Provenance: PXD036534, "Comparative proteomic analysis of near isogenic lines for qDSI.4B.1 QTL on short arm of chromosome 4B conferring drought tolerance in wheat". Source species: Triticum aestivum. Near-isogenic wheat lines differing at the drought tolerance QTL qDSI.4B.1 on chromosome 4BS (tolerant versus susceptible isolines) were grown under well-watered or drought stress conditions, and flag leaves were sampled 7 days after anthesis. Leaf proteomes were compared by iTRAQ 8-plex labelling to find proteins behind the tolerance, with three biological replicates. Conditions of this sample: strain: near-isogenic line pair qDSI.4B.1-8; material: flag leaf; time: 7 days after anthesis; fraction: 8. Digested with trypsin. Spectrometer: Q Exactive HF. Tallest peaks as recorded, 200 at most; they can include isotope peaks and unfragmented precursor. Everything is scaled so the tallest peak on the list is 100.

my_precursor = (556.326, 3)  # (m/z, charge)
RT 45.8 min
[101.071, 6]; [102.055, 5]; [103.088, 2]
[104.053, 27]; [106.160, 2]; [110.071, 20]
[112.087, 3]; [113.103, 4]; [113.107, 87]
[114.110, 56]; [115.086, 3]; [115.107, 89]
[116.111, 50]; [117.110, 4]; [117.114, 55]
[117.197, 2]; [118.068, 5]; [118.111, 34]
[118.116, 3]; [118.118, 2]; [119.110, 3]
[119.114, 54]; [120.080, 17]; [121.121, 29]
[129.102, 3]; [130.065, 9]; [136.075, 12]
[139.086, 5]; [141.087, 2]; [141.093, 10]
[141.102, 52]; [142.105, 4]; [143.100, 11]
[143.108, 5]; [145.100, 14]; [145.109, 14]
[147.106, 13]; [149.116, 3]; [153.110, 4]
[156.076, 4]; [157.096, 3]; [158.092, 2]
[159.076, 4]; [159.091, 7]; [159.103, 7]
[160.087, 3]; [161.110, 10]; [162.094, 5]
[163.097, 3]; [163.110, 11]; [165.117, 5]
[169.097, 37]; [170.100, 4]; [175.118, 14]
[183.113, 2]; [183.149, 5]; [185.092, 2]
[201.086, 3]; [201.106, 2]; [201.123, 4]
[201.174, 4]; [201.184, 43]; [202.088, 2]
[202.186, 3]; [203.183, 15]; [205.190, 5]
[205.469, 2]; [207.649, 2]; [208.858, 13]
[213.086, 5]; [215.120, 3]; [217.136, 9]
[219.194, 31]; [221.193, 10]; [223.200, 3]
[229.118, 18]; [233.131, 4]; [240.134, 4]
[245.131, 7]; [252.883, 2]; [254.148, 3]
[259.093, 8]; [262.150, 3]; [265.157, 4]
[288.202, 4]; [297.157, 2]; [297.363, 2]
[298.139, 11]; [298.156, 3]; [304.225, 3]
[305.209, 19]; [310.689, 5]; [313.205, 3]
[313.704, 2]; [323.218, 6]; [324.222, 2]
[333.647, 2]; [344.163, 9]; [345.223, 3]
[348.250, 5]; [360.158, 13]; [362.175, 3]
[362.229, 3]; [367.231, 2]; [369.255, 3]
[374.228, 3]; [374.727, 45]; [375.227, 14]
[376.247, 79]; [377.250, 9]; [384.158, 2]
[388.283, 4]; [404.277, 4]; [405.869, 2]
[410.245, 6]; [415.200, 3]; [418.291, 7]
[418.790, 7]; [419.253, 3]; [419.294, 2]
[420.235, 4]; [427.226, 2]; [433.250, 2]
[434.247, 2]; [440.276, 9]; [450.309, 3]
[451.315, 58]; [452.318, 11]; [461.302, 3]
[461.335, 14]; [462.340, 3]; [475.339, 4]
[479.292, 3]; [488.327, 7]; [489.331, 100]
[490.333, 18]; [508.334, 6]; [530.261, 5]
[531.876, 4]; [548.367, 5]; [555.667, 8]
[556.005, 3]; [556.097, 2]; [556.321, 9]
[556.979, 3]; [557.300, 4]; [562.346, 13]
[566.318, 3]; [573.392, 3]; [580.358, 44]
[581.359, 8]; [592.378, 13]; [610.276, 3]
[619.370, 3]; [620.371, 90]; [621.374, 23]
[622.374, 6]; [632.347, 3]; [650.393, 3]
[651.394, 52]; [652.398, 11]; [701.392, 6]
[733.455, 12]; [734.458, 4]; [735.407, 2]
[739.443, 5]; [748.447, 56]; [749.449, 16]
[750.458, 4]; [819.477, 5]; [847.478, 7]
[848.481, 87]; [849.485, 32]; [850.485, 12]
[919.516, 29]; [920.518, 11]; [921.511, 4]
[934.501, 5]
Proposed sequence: [iTRAQ8plex]-ALMLDAPAEK[iTRAQ8plex] (99%)
Modified residues: an iTRAQ 8-plex tag on the N-terminus and an iTRAQ 8-plex tag on K10; Explained intensity: 71%; Bond coverage: 9 of 9; Precursor neutral mass: 1665.956 Da; Stretches of unproven order: none
Matched peaks: y1 at 451.315 | y2 at 580.358 | y3 at 651.394 | y4 at 748.447 | y4(2+) at 374.727 | y5 at 819.477 | y5(2+) at 410.245 | y6 at 934.501 | b1 at 376.247 | b2 at 489.331 | b3 at 620.371 | b4 at 733.455 | b5 at 848.481 | b6 at 919.516 | y2-H2O at 562.346 | a1 at 348.250 | a2 at 461.335 | a3 at 592.378 | parent(3+) at 556.321 | int. AP-CO at 141.102 | int. AP at 169.097 | int. AE at 201.086 | int. LD-CO at 201.123 | int. LM-CO at 217.136 | int. LD at 229.118 | int. APA at 240.134 | int. LM at 245.131 | int. PAE at 298.139 | int. MLD at 360.158 | imm. E at 102.055 | imm. M at 104.053 | whole tag at 305.209 | reporter at 113.103 | reporter at 113.107 | reporter at 114.110 | reporter at 115.107 | reporter at 116.111 | reporter at 117.110 | reporter at 117.114 | reporter at 118.111 | reporter at 118.116 | reporter at 118.118 | reporter at 119.110 | reporter at 119.114 | reporter at 121.121 | int. AP-CO 13C at 142.105 | int. AP 13C at 170.100 | y4(2+) 13C at 375.227 | b1 13C at 377.250 | y1 13C at 452.318 | a2 13C at 462.340 | b2 13C at 490.333 | y2 13C at 581.359 | b3 13C at 621.374 | b3 13C2 at 622.374 | y3 13C at 652.398 | b4 13C at 734.458 | y4 13C at 749.449 | y4 13C2 at 750.458 | b5 13C at 849.485 | b5 13C2 at 850.485 | b6 13C at 920.518